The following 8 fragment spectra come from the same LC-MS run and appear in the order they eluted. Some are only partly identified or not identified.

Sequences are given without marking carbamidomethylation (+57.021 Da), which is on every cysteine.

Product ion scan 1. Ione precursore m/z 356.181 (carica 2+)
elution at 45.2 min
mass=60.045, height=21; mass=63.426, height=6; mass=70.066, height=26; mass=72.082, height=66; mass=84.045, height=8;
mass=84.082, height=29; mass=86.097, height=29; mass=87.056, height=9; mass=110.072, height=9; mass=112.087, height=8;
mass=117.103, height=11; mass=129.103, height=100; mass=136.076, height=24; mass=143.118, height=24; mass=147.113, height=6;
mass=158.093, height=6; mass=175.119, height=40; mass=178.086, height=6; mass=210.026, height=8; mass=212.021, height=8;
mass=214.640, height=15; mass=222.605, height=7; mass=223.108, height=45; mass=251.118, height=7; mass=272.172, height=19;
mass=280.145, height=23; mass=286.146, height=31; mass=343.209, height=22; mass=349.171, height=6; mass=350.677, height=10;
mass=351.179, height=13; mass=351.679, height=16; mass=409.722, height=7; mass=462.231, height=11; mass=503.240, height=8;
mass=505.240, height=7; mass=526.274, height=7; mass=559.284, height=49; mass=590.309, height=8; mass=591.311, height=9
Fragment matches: none made
Peptide: unassigned
Precursor neutral mass: 710.347 Da

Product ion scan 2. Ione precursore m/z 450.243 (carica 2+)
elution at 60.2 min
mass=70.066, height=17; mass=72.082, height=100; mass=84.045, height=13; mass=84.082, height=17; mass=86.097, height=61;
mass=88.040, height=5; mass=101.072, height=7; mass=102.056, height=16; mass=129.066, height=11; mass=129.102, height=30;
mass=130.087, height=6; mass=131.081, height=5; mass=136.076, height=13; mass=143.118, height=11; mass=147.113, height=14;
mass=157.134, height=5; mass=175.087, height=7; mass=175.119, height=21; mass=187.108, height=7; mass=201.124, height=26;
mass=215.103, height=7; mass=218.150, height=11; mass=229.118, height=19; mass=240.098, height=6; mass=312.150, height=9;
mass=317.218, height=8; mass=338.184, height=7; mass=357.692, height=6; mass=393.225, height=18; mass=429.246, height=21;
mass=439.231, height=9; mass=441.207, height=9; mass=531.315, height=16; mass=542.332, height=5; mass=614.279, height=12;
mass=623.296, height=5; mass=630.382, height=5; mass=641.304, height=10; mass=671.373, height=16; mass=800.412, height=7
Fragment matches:
70.066 imm. P
72.082 imm. V
84.045 imm. E-H2O
84.082 imm. K-NH3
86.097 imm. L/I
101.072 AG-CO internal
102.056 imm. E
129.066 AG internal
129.102 y1-H2O
130.087 y1-NH3
147.113 y1
187.108 y2-NH3
201.124 a2
229.118 b2
429.246 y5
542.332 y6
671.373 y7
800.412 y8
Peptide: VEELPAGGK, probability 80%
Precursor neutral mass: 898.471 Da

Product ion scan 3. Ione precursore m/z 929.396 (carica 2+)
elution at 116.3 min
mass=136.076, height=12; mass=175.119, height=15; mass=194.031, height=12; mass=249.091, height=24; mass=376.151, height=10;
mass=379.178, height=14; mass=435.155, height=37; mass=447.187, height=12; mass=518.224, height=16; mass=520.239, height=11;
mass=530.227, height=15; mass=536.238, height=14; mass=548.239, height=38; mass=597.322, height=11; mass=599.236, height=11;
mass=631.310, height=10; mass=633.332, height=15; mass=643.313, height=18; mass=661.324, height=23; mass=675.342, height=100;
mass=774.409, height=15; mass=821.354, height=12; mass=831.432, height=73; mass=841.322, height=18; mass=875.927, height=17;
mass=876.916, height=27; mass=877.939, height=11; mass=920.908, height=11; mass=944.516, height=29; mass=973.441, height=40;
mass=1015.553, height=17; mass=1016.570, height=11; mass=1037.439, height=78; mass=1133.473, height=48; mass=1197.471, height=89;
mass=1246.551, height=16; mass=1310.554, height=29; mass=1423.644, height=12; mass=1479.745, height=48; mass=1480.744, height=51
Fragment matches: none made
Peptide: unknown
Precursor neutral mass: 1856.777 Da

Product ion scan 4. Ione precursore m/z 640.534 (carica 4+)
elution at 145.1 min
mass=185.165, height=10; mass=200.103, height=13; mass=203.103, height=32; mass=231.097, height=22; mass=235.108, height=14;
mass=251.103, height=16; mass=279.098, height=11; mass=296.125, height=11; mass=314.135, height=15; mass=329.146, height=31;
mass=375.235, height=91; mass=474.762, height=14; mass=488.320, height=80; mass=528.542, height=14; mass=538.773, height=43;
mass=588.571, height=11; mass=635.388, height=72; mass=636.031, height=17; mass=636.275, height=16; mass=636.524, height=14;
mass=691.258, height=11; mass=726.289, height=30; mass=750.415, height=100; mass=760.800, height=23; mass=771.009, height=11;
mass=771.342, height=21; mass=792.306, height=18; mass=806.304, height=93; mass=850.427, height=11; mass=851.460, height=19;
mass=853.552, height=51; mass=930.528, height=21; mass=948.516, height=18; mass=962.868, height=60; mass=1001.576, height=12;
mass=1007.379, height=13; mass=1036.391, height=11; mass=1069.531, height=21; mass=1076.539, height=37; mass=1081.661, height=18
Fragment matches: none made
Peptide: no confident match
Precursor neutral mass: 2558.107 Da

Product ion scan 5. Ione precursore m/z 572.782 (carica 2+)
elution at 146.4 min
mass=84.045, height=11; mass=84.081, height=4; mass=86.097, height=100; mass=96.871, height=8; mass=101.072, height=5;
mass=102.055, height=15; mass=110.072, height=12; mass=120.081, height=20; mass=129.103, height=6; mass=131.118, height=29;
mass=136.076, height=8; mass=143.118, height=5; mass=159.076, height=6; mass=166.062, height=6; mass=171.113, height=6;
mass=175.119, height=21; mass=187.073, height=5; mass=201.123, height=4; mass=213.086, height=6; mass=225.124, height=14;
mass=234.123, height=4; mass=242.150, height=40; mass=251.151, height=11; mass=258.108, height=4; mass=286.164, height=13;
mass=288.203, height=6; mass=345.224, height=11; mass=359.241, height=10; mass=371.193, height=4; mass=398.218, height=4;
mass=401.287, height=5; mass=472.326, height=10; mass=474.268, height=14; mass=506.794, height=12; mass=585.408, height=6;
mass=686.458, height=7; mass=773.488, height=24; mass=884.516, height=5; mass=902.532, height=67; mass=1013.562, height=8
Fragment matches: none made
Peptide: no peptide assigned
Precursor neutral mass: 1143.549 Da

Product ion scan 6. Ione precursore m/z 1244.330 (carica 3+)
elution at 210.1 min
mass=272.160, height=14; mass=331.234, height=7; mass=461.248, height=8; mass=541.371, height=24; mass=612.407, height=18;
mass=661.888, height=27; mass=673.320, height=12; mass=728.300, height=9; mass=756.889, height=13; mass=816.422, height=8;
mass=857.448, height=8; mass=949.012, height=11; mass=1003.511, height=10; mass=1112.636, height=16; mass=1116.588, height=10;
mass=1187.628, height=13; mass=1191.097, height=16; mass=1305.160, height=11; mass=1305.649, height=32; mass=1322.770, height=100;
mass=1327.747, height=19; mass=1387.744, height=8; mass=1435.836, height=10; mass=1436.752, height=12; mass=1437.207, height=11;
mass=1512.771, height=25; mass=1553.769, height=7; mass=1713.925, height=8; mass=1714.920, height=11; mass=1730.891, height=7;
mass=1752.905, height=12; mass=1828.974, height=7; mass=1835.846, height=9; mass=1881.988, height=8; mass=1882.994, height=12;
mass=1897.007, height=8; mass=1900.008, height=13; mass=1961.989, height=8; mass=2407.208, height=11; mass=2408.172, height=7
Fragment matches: none made
Peptide: no reliable match
Precursor neutral mass: 3729.968 Da
Part of the spectrum fits: TSNTITKEQLASLGGEVVGEDYLPLGNTEVAPIIAK/3 at m/z 1243.33, with y3 331.234, y5 541.371, y6 612.407, b9 1003.511, y11 1112.636, b10 1116.588, b11 1187.628, y13 1322.770, b13 1387.744, b18 1828.974, y18 1900.008

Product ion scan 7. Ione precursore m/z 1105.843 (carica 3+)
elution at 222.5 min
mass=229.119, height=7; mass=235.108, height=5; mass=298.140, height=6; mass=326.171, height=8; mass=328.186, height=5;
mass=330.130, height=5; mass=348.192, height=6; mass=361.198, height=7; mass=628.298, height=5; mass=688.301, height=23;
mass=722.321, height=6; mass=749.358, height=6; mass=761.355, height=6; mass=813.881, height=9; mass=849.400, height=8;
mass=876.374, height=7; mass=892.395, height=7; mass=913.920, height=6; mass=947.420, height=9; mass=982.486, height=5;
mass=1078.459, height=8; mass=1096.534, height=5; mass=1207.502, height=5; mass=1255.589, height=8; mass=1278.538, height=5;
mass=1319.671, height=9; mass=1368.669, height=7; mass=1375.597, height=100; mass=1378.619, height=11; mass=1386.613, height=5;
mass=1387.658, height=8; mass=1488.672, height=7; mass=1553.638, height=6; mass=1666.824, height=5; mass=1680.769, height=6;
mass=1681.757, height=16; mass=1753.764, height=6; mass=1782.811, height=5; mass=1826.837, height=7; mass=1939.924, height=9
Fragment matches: none made
Peptide: unassigned
Precursor neutral mass: 3314.507 Da

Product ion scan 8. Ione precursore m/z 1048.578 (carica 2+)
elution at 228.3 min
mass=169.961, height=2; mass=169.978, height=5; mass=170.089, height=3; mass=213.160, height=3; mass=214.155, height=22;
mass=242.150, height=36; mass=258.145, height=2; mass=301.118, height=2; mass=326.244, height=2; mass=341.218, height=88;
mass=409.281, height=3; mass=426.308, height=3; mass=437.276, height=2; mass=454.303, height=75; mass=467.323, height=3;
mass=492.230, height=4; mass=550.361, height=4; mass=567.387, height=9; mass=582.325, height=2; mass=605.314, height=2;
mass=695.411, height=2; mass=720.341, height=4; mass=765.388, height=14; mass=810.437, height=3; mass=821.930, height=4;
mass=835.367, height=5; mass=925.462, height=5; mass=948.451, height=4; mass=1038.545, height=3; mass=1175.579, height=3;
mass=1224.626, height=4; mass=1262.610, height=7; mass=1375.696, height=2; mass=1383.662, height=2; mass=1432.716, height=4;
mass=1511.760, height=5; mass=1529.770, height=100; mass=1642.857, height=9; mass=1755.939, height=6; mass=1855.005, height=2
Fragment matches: none made
Peptide: no reliable match
Precursor neutral mass: 2095.141 Da

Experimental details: The protease here was trypsin. MS/MS on Q Exactive, fragmentation by HCD.